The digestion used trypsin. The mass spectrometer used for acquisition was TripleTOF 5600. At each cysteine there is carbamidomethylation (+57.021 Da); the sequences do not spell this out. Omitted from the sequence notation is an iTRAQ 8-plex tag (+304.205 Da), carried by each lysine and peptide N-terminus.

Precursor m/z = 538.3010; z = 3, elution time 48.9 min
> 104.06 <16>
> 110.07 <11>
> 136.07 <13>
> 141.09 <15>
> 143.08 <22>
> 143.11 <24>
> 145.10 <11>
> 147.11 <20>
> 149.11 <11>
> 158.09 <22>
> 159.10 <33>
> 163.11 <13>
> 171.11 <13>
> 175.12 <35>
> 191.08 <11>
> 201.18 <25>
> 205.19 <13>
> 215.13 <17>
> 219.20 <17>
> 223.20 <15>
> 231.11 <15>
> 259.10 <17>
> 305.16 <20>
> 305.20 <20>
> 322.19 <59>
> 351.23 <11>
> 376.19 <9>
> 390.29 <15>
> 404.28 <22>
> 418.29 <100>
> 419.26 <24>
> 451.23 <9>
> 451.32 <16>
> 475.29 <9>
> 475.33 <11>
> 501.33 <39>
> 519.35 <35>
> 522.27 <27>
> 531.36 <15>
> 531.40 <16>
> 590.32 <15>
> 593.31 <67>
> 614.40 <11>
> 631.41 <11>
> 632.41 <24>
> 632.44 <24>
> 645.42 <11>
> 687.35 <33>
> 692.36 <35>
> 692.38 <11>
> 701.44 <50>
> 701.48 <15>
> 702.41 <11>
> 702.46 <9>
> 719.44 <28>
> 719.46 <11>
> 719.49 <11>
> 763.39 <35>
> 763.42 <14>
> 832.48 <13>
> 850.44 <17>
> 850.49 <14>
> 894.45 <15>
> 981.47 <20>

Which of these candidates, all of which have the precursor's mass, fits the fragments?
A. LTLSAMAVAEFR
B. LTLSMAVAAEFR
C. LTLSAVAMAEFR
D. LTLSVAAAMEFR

LTLSMAVAAEFR, choice B. How many b and y ions match? 10 for A, 12 for B, 9 for C and 8 for D.

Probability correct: 99%
Peak identities:
* 418.29 = b1
* 593.31 = y5
* 322.19 = y2
* 701.44 = b4-H2O
* 501.33 = b2-H2O
* 519.35 = b2
* 175.12 = y1
* 522.27 = y4
* 158.09 = y1-NH3
* 143.08 = internal AA
* 305.16 = y2-NH3
* 981.47 = y9
* 894.45 = y8
* 850.49 = b5
* 832.48 = b5-H2O
* 692.38 = y6
* 719.46 = b4
* 451.23 = y3